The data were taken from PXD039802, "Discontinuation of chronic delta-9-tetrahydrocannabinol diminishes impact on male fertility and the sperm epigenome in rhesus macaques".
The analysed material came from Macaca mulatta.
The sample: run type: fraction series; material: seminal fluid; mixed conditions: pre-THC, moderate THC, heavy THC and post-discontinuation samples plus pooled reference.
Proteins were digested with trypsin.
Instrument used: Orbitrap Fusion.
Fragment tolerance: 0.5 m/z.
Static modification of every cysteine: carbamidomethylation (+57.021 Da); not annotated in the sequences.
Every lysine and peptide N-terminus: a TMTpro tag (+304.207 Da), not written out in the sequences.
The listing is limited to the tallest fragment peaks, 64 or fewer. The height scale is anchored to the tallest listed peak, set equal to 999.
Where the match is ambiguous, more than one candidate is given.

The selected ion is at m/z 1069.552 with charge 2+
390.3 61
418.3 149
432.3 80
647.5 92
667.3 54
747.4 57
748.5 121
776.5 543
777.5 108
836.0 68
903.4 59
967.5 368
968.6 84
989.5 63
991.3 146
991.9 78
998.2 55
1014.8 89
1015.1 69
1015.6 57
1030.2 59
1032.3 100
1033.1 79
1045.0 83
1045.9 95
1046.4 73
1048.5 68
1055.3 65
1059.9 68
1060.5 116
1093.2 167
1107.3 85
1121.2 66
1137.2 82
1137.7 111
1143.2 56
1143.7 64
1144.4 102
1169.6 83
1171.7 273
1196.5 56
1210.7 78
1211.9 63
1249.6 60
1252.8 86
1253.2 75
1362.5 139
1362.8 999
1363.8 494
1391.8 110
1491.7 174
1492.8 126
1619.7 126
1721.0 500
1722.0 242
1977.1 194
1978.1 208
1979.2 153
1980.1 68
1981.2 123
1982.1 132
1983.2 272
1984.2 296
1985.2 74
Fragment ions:
* 432.3 = y3 +AWR
* 747.4 = y5 +WE
* 967.5 = y7 +GY
* 1137.7 = y9 +GL
* 1362.8 = y11 +PQ
* 1491.7 = y12 +E
* 1619.7 = y13 +Q
* 1721.0 = y14 +T
* 418.3 = b1 +I
* 647.5 = b3 +TQ
* 776.5 = b4 +E
* 1171.7 = b8
* 1391.8 = b10 +GY
* 1210.7 = b9-H2O
* 390.3 = a1
* 748.5 = a4
* 1143.7 = a8
* 1060.5 = prec-H2O(2+)
* 777.5 = b4 iso1
* 968.6 = y7 iso1
* 1363.8 = y11 iso1
* 1492.8 = y12 iso1
* 1722.0 = y14 iso1
Putative peptide: ITQEPQGLGYWEAWR
Confidence in the match: firm
Other contenders: -
PTMs: only the fixed ones | Intensity explained: 56% | Cleavages seen: 8 of 14 | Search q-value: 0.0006 | Residues the ladder does not order: P5-Q6, G7-L8, G9-Y10, W11-E12, A13-R15